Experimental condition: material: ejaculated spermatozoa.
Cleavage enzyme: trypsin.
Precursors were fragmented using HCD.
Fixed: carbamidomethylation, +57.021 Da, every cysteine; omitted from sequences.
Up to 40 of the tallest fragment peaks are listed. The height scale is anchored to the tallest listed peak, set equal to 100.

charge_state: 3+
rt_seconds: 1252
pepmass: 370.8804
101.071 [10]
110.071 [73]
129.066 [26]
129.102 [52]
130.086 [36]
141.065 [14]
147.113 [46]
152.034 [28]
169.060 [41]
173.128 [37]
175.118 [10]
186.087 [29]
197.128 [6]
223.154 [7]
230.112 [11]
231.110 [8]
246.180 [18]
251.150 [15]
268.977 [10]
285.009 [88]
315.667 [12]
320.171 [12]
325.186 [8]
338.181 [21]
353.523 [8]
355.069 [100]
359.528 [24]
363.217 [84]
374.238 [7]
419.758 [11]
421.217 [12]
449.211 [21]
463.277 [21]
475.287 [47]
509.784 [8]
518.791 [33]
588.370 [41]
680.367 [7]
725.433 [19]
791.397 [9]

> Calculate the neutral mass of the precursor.
Mass (neutral) 1109.619 Da, computed as (m/z − 1.00728) × 3.

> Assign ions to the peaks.
363.217 y6++ | 110.071 H immonium | 129.102 y1-H2O+ | 475.287 y4+ | 147.113 y1+ | 169.060 b2-NH3+ | 588.370 y5+ | 130.086 y1-NH3+ | 518.791 y9-NH3++ | 186.087 b2+ | 463.277 y8++ | 338.181 int. SLH | 725.433 y6+ | 246.180 y2+ | 251.150 int. LH | 320.171 int. SLH-H2O | 419.758 y7++ | 230.112 int. TQ | 101.071 Q immonium | 374.238 y3+ | 223.154 int. LH-CO

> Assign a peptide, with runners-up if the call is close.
{"GQSLHLTQVK": 0.99}

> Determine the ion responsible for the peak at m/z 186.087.
mz=186.087; ion=b2+; description=the first 2 residues (GQ), charge 1+